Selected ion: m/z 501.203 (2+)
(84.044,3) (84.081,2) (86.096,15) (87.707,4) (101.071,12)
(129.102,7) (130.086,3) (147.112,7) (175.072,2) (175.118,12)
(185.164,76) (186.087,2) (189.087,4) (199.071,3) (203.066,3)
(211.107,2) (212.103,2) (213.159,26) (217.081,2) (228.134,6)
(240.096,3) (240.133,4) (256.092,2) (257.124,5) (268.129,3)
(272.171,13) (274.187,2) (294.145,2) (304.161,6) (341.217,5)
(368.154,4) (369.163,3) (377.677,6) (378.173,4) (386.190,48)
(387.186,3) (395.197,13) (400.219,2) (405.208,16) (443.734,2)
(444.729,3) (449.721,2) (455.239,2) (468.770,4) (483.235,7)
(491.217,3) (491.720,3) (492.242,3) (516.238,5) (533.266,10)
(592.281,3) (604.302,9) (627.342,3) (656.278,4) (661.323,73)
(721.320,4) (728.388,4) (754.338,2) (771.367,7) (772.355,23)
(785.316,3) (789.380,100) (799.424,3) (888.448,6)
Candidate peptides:
#1 DTENM(ox)GYR - 0.90
Monoisotopic mass: 1000.3920 Da | Matched intensity: 9% | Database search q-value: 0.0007 | Precursor neutral mass: 1000.391 Da | Residues whose order the peaks leave open: D1-T2, N4-M5, G6-Y7
Peak identities:
- 84.044: imm E-H2O
- 175.118: y1
- 189.087: a2
- 199.071: b2-H2O
- 217.081: b2
- 378.173: y3-NH3
- 395.197: y3
- 592.281: y5-CH4SO
- 656.278: y5
- 721.320: y6-CH4SO
- 785.316: y6

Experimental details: Recorded for this sample: organism: Saccharomyces cerevisiae. Proteins were cut into peptides with trypsin. The spectra were recorded with HCD fragmentation.